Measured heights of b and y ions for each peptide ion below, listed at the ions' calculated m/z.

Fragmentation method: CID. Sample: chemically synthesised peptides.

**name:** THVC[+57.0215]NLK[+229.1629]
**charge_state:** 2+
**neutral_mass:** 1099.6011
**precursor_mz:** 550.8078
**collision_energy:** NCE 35
mass/charge       Abund       label
     239.11         520          b2
     338.18         440          b3
     376.28         410          y1
     382.22          10        y4++
     431.75          40        y5++
     489.36         150          y2
     498.21         100          b4
     500.28         270        y6++
     603.40         230          y3
     612.26          70          b5
     725.34         190          b6
     763.43         890          y4
     862.50        1000          y5
//

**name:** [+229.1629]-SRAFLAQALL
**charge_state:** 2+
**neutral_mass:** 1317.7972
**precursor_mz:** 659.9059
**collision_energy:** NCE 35
mass/charge       Abund       label
     245.19          10          y2
     402.75          10        b5++
     438.27          20        b6++
     502.30         370        b7++
     515.32          10          y5
     537.82        1000        b8++
     594.36         670        b9++
     628.40          60          y6
     691.41          20          b4
     804.49          30          b5
     875.53          50          b6
    1003.59          60          b7
    1074.63         100          b8
//

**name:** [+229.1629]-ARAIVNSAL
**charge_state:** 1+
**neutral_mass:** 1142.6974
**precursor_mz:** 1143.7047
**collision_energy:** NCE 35
mass/charge       Abund       label
     457.31         352          b2
     528.35         130          b3
     641.43         204          b4
     740.50         333          b5
     843.50         241          y8
     854.54         574          b6
     941.57         500          b7
    1012.61        1000          b8
//

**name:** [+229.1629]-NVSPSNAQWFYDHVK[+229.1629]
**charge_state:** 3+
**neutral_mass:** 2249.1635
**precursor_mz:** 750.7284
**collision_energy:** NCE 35
mass/charge       Abund       label
     306.71         200        y3++
     344.21         110          b1
     364.22          40        y4++
     376.28         940          y1
     443.28         200          b2
     445.75         170        y5++
     475.34         540          y2
     519.28         180        y6++
     530.31         590          b3
     612.40        1000          y3
     627.37          40          b4
     676.35         110        y8++
     711.87         180        y9++
     714.40         210          b5
     727.43         570          y4
     768.89          60       y10++
     812.41          50       y11++
     828.44         260          b6
     860.94         180       y12++
     888.42         810       b13++
     890.49         670          y5
     899.48         340          b7
     904.45         280       y13++
     937.95         660       b14++
     953.99          50       y14++
    1027.54         890          b8
    1037.56         550          y6
    1213.62         170          b9
    1223.64         220          y7
    1351.70          20          y8
    1360.68          90         b10
    1523.75          40         b11
    1638.78         170         b12
//

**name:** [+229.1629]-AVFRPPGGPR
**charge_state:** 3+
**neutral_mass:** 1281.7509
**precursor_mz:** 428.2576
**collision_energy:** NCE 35
mass/charge       Abund       label
     175.12          40          y1
     242.14          60        y5++
     272.17          10          y2
     290.66         250        y6++
     301.21          70          b1
     329.19          30          y3
     352.23        1000        b4++
     368.71          10        y7++
     386.21         110          y4
     400.28         300          b2
     442.25          20        y8++
     449.28          10        b6++
     477.79          90        b7++
     483.27         290          y5
     491.78         150        y9++
     506.30         540        b8++
     547.34         210          b3
     554.83         240        b9++
     580.32         800          y6
     703.45          30          b4
//

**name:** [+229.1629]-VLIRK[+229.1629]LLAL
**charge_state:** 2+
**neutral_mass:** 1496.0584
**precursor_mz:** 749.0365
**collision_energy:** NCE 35
mass/charge       Abund       label
     329.24         120          b1
     442.32         110          b2
     471.84          20        y6++
     528.38          30        y7++
     534.89         170        b5++
     555.41          70          b3
     584.92          70        y8++
     591.43         690        b6++
     647.97        1000        b7++
     683.49         850        b8++
     711.51          80          b4
     786.57         110          y5
     942.67          70          y6
    1055.75          70          y7
    1168.83         150          y8
    1181.85          20          b6
//

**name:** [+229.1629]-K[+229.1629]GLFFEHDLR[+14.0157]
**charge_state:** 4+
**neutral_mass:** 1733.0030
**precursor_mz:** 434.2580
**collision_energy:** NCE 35
mass/charge       Abund       label
     189.13          30          y1
     277.66         340        y4++
     294.22          20        b1++
     302.22         450          y2
     322.73          20        b2++
     342.18          10        y5++
     379.27         210        b3++
     415.71          50        y6++
     417.25         340          y3
     439.93         100       b7+++
     452.80         610        b4++
     478.27         620       b8+++
     489.25          10        y7++
     515.97          30       b9+++
     526.34         680        b5++
     554.30         210          y4
     590.86        1000        b6++
     683.35          40          y5
//

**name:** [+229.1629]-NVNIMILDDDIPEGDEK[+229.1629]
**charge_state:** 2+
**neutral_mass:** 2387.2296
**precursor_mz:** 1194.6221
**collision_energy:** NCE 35
mass/charge       Abund       label
     344.21          30          b1
     376.28          70          y1
     443.28          70          b2
     505.32         390          y2
     557.32         200          b3
     620.35          30          y3
     670.41         270          b4
     677.37         200          y4
     801.45         360          b5
     806.41          30          y5
     903.46        1000          y6
     914.53         360          b6
     916.46          40       y14++
    1016.55         660          y7
    1023.02          10       y16++
    1027.62         210          b7
    1131.57         400          y8
    1142.64         460          b8
    1246.60         400          y9
    1257.67         300          b9
    1361.63         210         y10
    1372.70         710         b10
    1474.71         320         y11
    1485.78         570         b11
    1582.83          10         b12
    1587.80         140         y12
    1711.88         100         b13
    1718.84         200         y13
    1768.90          10         b14
    1831.92          30         y14
    1883.93         160         b15
    1945.96          40         y15
//

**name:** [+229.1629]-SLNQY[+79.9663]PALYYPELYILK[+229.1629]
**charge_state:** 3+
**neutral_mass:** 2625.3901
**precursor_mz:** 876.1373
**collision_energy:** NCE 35
mass/charge       Abund       label
     301.73          32        y3++
     376.28        1000          y1
     430.29          48          b2
     439.80          32        y5++
     489.36         790          y2
     504.32          32        y6++
     544.33          32          b3
     552.85         468        y7++
     602.44         452          y3
     634.38         274        y8++
     672.39         129          b4
     715.91         113        y9++
     765.51         532          y4
     772.45         129       y10++
     807.97          65       y11++
     856.50         419       y12++
     878.59          32          y5
     915.42         177          b5
    1007.63          32          y6
    1042.04          48       y14++
    1083.51         145          b7
    1099.06          32       y15++
    1104.69         565          y7
    1155.60          32       y16++
    1196.59         258          b8
    1267.75         113          y8
    1359.65         355          b9
    1430.81          32          y9
    1522.72         565         b10
//

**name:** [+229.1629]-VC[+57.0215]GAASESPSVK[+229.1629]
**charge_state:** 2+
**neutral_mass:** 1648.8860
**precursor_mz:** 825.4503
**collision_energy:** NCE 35
mass/charge       Abund       label
     329.24         310          b1
     376.28         710          y1
     475.34         180          y2
     489.27         240          b2
     546.29         180          b3
     562.38          80          y3
     617.33         480          b4
     659.43        1000          y4
     661.33          80       y11++
     688.36         500          b5
     746.46         980          y5
     775.40         300          b6
     875.50         230          y6
     904.44         750          b7
     962.54         530          y7
     991.47         670          b8
    1033.57         360          y8
    1088.52          20          b9
    1104.61         110          y9
    1161.63         280         y10
    1175.56         160         b10
    1274.62         300         b11
    1321.66         520         y11
//

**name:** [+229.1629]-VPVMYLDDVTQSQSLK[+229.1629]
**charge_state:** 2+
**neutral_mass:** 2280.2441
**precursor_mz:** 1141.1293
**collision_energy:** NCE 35
mass/charge       Abund       label
     329.24         180          b1
     376.28         170          y1
     426.29          10          b2
     489.36         110          y2
     525.36         120          b3
     560.33          20        y8++
     576.39         280          y3
     656.40         250          b4
     704.45         130          y4
     791.48         550          y5
     819.46         260          b5
     878.95          10       y13++
     919.54         260          y6
     932.55         200          b6
     977.01         180       y15++
    1020.59         660          y7
    1047.57         530          b7
    1119.66         630          y8
    1162.60         500          b8
    1234.68         720          y9
    1261.67         270          b9
    1349.71         440         y10
    1362.72          90         b10
    1462.80         320         y11
    1490.78          90         b11
    1577.81          50         b12
    1625.86         270         y12
    1705.87          60         b13
    1756.90         160         y13
    1792.90          50         b14
    1855.97          20         y14
    1905.98          40         b15
    1953.02        1000         y15
//